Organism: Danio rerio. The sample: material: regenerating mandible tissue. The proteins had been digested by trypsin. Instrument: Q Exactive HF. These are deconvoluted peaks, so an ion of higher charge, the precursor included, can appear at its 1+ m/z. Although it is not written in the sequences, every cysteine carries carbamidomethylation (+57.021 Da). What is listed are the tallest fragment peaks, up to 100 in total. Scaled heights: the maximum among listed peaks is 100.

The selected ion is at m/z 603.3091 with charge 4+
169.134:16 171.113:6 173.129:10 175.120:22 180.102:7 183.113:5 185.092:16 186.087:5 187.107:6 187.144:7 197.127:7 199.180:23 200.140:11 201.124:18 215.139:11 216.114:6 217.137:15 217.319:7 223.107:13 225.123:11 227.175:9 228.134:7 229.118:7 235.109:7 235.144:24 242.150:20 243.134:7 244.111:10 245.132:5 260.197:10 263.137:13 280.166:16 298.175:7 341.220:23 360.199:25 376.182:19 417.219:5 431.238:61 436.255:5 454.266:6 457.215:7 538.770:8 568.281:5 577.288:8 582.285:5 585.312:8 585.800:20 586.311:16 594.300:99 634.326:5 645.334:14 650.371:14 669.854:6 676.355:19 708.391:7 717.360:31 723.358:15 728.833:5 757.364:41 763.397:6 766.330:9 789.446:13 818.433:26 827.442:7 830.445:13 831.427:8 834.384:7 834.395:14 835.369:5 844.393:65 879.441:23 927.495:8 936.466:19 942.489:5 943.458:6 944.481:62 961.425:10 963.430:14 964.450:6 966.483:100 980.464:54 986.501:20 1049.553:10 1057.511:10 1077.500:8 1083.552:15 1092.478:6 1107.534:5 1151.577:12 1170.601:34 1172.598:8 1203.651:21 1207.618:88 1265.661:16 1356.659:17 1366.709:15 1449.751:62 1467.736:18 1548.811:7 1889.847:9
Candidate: SPPATELHHSLPVTVSYYAANR
Reliability: 0.99
PTMs: none | Formula: C108H164N30O33 | Intensity explained: 32% | Bond coverage: 13 of 21 | From protein: Chondroitin sulfate proteoglycan 4 isoform X1 (cspg4, A0AC58IX25) | Residues: 1671-1692 | Measured neutral mass: 2409.207 Da | Order not shown by the fragments: S1-P2, P3-H8, H9-S10, A20-N21
Interpreted peaks: y1 (175.120), b2 (185.092), int. SLP-H2O (280.166), int. SLP (298.175), y3 (360.199), b8²⁺ (417.219), y4 (431.238), b11²⁺ (585.800), y5 (594.300), b12²⁺ (634.326), y6 (757.364), b16-H2O²⁺ (818.433), b16²⁺ (827.442), y7 (844.393), y8 (943.458), b10 (1057.511), b11 (1170.601), b13 (1366.709), b14-H2O (1449.751), b15-H2O (1548.811)